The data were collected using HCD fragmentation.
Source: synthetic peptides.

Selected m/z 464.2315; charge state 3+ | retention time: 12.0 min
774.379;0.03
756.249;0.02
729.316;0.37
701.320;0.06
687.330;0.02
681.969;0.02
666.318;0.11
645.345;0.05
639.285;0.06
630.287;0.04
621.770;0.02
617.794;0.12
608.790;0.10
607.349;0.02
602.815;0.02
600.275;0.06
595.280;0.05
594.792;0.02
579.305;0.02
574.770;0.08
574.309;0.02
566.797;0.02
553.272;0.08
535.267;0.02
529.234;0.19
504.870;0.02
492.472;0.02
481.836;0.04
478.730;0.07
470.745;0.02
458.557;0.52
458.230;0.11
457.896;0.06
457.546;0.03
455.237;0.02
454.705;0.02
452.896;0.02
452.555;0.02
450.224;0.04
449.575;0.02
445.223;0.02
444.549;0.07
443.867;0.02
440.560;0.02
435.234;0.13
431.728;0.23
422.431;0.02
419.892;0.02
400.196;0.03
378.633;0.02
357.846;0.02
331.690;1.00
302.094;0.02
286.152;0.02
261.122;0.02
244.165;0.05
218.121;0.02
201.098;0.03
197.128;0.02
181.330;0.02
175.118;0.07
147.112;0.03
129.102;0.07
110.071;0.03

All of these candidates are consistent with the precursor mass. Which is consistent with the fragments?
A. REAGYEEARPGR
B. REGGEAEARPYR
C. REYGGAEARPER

REGGEAEARPYR (B). b and y ions that find a matching peak: 5 for A, 14 for B and 5 for C.

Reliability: 99%
Identified fragments: 175.118 -> y(1) | 218.121 -> y(3)²⁺ | 261.122 -> PY internal | 286.152 -> b(2) | 331.690 -> y(5)²⁺ | 400.196 -> b(4) | 431.728 -> y(7)²⁺ | 435.234 -> y(3) | 458.230 -> prec-H2O³⁺ | 458.557 -> prec-NH3³⁺ | 478.730 -> b(9)²⁺ | 529.234 -> b(5) | 553.272 -> y(10)²⁺ | 574.309 -> y(4)-NH3 | 600.275 -> b(6) | 608.790 -> b(11)²⁺ | 617.794 -> y(11)²⁺ | 645.345 -> y(5)-NH3 | 701.320 -> a(7) | 729.316 -> b(7) | 774.379 -> y(6)-NH3